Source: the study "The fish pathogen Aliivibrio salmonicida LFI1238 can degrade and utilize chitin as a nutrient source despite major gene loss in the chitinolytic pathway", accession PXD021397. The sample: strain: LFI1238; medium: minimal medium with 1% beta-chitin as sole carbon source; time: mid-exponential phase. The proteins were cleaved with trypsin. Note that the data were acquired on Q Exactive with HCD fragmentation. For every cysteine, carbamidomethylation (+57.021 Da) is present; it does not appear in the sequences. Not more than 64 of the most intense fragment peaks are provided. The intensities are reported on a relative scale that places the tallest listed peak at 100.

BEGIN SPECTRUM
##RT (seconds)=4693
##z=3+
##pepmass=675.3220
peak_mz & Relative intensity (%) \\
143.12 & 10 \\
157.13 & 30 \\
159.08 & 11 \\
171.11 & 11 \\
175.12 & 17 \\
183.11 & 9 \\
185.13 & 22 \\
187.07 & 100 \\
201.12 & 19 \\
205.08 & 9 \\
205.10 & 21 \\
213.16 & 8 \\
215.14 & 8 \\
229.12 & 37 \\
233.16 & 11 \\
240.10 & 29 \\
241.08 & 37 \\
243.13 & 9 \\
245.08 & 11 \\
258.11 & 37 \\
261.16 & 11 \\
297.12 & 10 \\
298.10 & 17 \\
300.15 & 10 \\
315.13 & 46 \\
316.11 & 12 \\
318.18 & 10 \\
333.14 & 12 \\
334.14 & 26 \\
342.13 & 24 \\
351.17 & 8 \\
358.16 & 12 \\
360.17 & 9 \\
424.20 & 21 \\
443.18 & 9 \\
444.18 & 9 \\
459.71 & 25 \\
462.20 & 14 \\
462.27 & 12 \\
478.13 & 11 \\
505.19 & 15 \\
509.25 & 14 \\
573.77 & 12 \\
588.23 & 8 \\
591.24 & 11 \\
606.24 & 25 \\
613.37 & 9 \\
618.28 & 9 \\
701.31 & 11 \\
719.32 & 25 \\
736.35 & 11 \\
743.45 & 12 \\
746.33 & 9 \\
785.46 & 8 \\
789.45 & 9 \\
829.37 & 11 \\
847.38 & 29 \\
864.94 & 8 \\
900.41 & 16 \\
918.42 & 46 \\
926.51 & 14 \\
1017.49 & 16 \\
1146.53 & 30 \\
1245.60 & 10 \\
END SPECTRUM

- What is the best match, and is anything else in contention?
  * TPEDYLQAVEVIFGEQEG | 0.99

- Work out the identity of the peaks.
  - a(2), 171.11
- y(2)-18, 187.07
- y(2), 205.08
- a(3), 300.15
- y(3)-18, 315.13
- y(3)-17, 316.11
- IFG internal, 318.18
- y(3), 333.14
- FGE internal, 334.14
- PED internal, 342.13
- b(4), 443.18
- y(4)-18, 444.18
- FGEQ internal, 462.20
- PEDY internal, 505.19
- b(5)-18, 588.23
- b(5), 606.24
- PEDYL internal, 618.28
- b(6)-18, 701.31
- b(6), 719.32
- PEDYLQ internal, 746.33
- b(7)-18, 829.37
- b(7), 847.38
- b(8)-18, 900.41
- b(8), 918.42
- b(9), 1017.49
- b(10), 1146.53
- b(11), 1245.60

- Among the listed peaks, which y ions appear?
  y2 and y3.

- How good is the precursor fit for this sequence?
  The m/z calculates to 675.3213, so the error is +1.0 ppm.